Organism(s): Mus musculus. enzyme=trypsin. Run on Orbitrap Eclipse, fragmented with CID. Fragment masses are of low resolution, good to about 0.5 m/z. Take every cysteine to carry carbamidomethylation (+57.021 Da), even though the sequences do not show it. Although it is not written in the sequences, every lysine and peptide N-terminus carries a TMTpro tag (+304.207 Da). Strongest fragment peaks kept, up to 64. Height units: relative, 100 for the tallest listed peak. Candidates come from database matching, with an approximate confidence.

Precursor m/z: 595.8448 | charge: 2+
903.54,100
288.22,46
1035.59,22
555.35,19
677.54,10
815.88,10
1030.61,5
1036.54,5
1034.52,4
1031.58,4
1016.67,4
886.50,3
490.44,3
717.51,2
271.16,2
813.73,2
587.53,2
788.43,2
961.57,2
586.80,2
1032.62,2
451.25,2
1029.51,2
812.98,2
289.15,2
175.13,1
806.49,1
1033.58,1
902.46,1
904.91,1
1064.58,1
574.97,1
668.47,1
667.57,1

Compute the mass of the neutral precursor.
Applying (m/z − 1.00728) × 2 yields 1189.675 Da.

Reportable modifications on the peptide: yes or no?
No, none.

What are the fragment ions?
{"271.16": "y2-NH3", "288.22": "y2", "717.51": "b5", "886.50": "b7-NH3", "903.54": "b7", "1016.67": "b8"}

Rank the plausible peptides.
{"AVGNAADIR": 0.95}

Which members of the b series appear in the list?
b5, b7 and b8.

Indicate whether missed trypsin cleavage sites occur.
Missed sites: 0.

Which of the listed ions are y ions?
y2.

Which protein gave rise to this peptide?
Metalloproteinase inhibitor 1 (Timp1, P12032), residues 75 to 83.